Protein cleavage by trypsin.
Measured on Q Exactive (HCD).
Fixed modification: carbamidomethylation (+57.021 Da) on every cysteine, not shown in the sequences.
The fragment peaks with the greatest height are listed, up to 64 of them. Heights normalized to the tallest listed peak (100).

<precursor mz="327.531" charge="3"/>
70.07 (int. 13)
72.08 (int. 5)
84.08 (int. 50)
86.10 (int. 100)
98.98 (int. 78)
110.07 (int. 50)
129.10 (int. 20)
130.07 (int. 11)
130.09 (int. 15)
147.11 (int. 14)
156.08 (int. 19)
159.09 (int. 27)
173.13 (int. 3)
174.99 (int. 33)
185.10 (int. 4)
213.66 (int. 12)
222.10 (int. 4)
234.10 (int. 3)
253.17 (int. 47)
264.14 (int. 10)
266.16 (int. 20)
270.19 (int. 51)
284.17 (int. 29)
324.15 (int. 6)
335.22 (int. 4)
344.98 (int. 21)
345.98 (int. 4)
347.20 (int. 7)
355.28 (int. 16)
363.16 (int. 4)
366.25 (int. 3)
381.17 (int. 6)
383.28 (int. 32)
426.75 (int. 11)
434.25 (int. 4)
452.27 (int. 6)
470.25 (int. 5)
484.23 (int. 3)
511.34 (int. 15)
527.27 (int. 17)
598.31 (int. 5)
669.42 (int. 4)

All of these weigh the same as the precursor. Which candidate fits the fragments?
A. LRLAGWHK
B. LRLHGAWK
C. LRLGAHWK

Answer: A

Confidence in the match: 99%
Annotation: 84.08 = imm(K-NH3), 86.10 = imm(L/I), 110.07 = imm(H), 129.10 = y1-H2O, 130.09 = y1-NH3, 147.11 = y1, 159.09 = imm(W), 253.17 = b2-NH3, 264.14 = y4²⁺, 266.16 = y2-H2O, 270.19 = b2, 284.17 = y2, 324.15 = int. WH, 355.28 = a3, 366.25 = b3-NH3, 381.17 = int. GWH, 383.28 = b3, 434.25 = y7²⁺, 470.25 = y3, 511.34 = b5, 527.27 = y4, 598.31 = y5